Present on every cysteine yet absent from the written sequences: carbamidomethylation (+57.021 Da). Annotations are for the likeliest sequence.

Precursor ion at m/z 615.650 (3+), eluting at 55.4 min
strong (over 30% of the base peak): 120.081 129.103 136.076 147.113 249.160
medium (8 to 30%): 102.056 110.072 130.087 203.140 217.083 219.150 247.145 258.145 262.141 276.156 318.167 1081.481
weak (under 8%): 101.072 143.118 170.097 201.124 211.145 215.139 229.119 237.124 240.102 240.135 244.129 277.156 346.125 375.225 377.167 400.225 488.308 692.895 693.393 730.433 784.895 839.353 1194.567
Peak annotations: y1 +K (147.113); y2 +E (276.156); y3 +V (375.225); y4 +L (488.308); y6 +IE (730.433); y13++ (784.895); b2 +IY (277.156); y1-H2O (129.103); y1-NH3 (130.087); y2-H2O (258.145); a2 (249.160); internal-VE-CO (201.124); internal-TD (217.083); internal-VE (229.119); internal-TDE (346.125); immonium E (102.056); immonium H (110.072); immonium Y (136.076)
Call: IYTDELNHEIELVEK
Probability: 90%
Modified residues: none
Cleavages seen: 6 of 14
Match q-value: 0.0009
Order not fixed by the main ion series: I1-Y2, T3-E9, I10-E11

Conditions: Taxonomy: Equus caballus. Sample conditions: material: synovial fluid; extract: ProteoMiner depleted. The enzyme used for digestion was trypsin. The measurements were made on Q Exactive.